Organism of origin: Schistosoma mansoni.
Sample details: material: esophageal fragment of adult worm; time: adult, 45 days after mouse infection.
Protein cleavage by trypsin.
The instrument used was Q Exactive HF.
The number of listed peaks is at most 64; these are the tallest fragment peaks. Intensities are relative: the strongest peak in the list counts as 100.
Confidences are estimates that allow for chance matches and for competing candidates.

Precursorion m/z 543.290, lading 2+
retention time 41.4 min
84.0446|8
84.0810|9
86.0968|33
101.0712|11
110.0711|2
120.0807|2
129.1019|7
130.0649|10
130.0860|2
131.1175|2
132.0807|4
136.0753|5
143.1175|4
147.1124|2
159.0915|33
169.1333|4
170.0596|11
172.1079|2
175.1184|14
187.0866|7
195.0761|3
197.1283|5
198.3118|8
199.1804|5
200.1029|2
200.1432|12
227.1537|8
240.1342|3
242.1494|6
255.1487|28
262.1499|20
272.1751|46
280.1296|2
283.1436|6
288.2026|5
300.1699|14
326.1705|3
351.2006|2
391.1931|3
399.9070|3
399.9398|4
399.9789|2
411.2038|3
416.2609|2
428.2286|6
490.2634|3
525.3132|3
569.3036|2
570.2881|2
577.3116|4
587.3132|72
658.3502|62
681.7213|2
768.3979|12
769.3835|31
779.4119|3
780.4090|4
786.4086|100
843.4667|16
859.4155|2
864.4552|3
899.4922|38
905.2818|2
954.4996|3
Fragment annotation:
- y7, 786.4086
- y5, 587.3132
- y6, 658.3502
- a2, 272.1751
- y8, 899.4922
- imm(W), 159.0915
- imm(L/I), 86.0968
- y7-NH3, 769.3835
- y2, 262.1499
- b2, 300.1699
- y1, 175.1184
- y7-H2O, 768.3979
- imm(Q), 101.0712
- imm(E-H2O), 84.0446
- internal-LQ, 242.1494
- b3, 428.2286
- internal-PV, 197.1283
- internal-PV-CO, 169.1333
- y4, 490.2634
- internal-PVE, 326.1705
- y3, 391.1931
- b3-NH3, 411.2038
- internal-QA, 200.1029
- y5-H2O, 569.3036
- y5-NH3, 570.2881
- internal-QA-CO, 172.1079
Potential peptides:
#1 WLQAPVESR (confident)
Modifications: none
Theoretical neutral mass: 1084.5665 Da
Share of listed intensity explained: 73%
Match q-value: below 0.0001
Residues whose order the peaks leave open: none